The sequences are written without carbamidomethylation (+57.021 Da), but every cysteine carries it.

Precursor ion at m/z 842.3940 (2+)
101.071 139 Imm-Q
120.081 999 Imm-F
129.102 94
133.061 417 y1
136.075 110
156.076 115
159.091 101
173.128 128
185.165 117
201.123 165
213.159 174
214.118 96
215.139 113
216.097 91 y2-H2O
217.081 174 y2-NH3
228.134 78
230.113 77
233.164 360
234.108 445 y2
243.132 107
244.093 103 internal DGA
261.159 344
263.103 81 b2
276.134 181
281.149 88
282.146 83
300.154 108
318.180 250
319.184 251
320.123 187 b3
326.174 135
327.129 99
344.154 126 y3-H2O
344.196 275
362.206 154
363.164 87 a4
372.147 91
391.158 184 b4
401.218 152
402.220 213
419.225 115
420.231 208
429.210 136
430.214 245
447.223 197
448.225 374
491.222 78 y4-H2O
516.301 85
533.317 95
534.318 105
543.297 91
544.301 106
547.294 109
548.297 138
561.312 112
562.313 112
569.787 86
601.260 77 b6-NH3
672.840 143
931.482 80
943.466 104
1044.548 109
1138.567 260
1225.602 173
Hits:
#1 FDGAINVDITEFQTN (85%)
Modified residues: none; Chemical formula: C74H110N18O27; Calculated monoisotopic mass: 1682.7788 Da; Share of listed intensity explained: 30%; Bonds covered: 5 of 14; Stretches of unproven order: F1-D2, I5-Q13

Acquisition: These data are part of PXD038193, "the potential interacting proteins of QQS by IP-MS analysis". The sample derives from Arabidopsis thaliana. Conditions of this sample: material: anthers; time: flower stage 12-15; genotype: QQS overexpression (35S:QQS-Flag); extract: anti-FLAG immunoprecipitation. Enzyme used for proteolysis: trypsin. Instrument and fragmentation method: LTQ, HCD.